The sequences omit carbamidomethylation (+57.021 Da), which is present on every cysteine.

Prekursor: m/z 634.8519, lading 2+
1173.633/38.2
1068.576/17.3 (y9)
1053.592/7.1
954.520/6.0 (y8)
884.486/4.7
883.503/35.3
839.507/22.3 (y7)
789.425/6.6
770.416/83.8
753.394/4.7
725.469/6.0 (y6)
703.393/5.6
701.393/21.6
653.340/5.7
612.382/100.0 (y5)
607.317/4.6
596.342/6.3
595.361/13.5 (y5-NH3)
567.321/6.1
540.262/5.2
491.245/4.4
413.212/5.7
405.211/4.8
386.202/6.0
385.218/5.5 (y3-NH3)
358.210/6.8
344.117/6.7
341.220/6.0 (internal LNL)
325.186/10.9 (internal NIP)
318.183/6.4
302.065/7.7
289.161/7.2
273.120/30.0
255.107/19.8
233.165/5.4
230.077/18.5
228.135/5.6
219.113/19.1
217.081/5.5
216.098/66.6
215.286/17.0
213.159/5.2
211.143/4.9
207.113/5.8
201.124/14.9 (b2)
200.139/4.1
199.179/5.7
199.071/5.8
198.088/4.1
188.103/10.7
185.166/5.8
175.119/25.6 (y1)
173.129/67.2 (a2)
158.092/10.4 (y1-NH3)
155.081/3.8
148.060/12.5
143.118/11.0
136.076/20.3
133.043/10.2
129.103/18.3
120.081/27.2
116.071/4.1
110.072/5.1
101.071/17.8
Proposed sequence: TVNDNIPLNLR
Confidence: confident
Also possible: none in contention
Elemental formula: C54H93N17O18 | Precursor error: +0.6 ppm | Backbone bonds with an ion: 6 of 10 | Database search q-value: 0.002 | Organism: Mus musculus | Termini: one end was not made by the enzyme | Residues whose order the peaks leave open: T1-V2, P7-L10

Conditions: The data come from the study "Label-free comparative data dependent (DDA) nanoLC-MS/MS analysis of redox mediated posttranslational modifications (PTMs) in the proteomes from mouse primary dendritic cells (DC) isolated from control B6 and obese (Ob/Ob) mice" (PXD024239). The sample was prepared from Mus musculus. Digestion: trypsin. Which instrument? Q Exactive HF.